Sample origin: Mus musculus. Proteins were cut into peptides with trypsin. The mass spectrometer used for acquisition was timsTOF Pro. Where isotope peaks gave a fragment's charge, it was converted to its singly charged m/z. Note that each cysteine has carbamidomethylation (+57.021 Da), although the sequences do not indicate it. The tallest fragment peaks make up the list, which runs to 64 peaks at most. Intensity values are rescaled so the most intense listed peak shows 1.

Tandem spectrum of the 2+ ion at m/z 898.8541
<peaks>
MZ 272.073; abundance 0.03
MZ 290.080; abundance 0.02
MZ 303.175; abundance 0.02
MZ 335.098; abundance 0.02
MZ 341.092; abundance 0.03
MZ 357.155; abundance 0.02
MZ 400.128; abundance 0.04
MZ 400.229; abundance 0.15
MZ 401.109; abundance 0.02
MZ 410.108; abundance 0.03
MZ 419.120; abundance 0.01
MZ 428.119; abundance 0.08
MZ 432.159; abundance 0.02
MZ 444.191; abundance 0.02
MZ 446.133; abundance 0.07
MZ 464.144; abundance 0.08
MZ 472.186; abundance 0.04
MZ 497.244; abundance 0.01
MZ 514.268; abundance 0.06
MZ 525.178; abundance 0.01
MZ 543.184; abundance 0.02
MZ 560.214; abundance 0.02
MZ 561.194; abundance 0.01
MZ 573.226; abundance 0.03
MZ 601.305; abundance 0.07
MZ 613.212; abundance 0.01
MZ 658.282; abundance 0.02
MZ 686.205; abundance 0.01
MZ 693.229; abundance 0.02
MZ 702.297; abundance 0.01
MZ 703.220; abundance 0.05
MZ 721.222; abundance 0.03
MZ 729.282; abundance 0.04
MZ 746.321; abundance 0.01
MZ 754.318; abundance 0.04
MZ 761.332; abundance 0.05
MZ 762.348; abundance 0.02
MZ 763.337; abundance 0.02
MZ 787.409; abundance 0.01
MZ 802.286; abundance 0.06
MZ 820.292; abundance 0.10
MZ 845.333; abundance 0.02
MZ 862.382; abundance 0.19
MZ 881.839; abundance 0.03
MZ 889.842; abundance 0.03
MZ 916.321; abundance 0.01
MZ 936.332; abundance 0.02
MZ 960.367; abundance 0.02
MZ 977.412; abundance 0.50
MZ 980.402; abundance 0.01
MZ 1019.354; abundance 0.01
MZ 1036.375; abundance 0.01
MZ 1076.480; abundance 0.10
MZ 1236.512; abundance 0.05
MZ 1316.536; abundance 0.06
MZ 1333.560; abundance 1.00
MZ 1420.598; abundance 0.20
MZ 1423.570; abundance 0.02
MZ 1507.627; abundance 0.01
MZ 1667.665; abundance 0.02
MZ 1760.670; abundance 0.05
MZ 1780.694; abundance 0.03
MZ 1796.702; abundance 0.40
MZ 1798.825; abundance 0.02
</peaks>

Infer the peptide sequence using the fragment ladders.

Precursor m/z = 898.8541, charge = 2+, neutral mass = 1795.694 Da.

Reading from the C-terminal end, the y series starts at water plus a proton (19.018):
y2 303.175: +284.157 = maybe Q + R; order not shown
y3 400.229: +97.054 = P
y4 514.268: +114.039 = N
y5 601.305: +87.037 = S
y6 761.332: +160.027 = C(+57.02)
y7 862.382: +101.050 = T
y8 977.412: +115.030 = D
y9 1076.480: +99.068 = V
y10 1236.512: +160.032 = C(+57.02)
y11 1333.560: +97.048 = P
y12 1420.598: +87.038 = S
y13 1507.627: +87.029 = S
y14 1667.665: +160.038 = C(+57.02)
From the final y ion to the whole peptide (MH+): 129.04 = E

From the N-terminus, the b series, with one proton (1.007) as its origin:
b2 290.080: +289.073 = maybe C(+57.02) + E; order not shown
b4 464.144: +174.064 = perhaps S + S
b5 561.194: +97.050 = P
b6 721.222: +160.028 = C(+57.02)
b7 820.292: +99.070 = V
b9 1036.375: +216.083 = maybe D + T, or E + S; order not shown

Result: ECSSPCVDTCSNP[284.157], incomplete where a mass is shown.

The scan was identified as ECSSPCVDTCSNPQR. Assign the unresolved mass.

284.157 = QR (calculated 284.160)
The peptide's calculated mass is 1795.692 Da.

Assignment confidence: very strong
Fragment matches: y11 = 1333.560, y8 = 977.412, prec = 1796.702, y12 = 1420.598, y7 = 862.382, y3 = 400.229, y9 = 1076.480, b7 = 820.292, b4 = 464.144, y5 = 601.305, b4-H2O = 446.133, b7-H2O = 802.286, y11-NH3 = 1316.536, y4 = 514.268, y6 = 761.332, b6-H2O = 703.220, y10 = 1236.512, internal-PCVD = 472.186, y13^2 = 754.318, prec-H2O^2 = 889.842, b6 = 721.222, b2-H2O = 272.073, b5-H2O = 543.184, y14 = 1667.665, y2 = 303.175, y8-NH3 = 960.367, b2 = 290.080, internal-SPCV = 444.191, y11-H2O^2 = 658.282, a6 = 693.229, b5 = 561.194, b9 = 1036.375, y13 = 1507.627, y12-NH3^2 = 702.297, y4-NH3 = 497.244